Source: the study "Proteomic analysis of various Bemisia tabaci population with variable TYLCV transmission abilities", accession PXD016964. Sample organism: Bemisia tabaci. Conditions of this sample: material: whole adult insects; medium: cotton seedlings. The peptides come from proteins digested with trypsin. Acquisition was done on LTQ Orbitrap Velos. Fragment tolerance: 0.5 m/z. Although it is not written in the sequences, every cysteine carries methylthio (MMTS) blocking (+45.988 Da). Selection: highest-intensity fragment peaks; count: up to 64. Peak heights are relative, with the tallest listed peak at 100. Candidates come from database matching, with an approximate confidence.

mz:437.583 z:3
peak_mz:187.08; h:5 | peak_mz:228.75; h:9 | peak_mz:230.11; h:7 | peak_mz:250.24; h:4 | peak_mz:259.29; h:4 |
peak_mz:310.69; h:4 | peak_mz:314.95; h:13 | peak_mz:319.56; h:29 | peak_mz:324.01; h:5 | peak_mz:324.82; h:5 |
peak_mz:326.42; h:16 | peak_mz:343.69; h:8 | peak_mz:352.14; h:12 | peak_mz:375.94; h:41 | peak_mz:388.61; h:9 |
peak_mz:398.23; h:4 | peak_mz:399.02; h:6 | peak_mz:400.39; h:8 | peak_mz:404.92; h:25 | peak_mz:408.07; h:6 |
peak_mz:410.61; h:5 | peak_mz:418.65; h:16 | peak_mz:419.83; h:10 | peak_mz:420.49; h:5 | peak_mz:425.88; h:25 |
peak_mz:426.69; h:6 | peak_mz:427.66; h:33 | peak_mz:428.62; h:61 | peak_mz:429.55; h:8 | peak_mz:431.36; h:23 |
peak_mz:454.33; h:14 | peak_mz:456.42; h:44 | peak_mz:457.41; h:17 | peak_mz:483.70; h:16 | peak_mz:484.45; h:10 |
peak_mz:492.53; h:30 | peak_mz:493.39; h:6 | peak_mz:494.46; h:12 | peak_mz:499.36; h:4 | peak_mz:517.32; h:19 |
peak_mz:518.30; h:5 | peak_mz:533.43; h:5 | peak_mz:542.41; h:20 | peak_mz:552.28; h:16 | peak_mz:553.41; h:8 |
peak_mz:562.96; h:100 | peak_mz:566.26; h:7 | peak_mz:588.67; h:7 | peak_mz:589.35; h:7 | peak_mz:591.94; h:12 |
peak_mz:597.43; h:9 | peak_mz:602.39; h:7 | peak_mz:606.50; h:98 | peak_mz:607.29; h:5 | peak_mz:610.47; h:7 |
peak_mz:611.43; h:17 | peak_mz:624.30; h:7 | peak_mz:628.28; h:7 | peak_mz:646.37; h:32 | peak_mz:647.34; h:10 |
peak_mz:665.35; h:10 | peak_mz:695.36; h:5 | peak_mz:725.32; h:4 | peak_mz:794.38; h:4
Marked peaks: y4 = 517.32; y5 = 646.37; y8++ = 494.46; y9++ = 562.96; y9+++ = 375.94; y10++ = 606.50; b2 = 187.08; b5 = 552.28; b6 = 665.35; b7 = 794.38; y4-H2O = 499.36; y4 13C = 518.30; b5 13C = 553.41; y5 13C = 647.34
Call: VSHDLIEEIKK
Match probability: 99%
Modifications: none
Formula: C58H99N15O19
Calculated monoisotopic mass: 1309.7242 Da
Share of listed intensity explained: 37%
Bonds covered: 6 of 10
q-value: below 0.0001
Protein's organism: Bemisia tabaci
Neutral mass: 1309.727 Da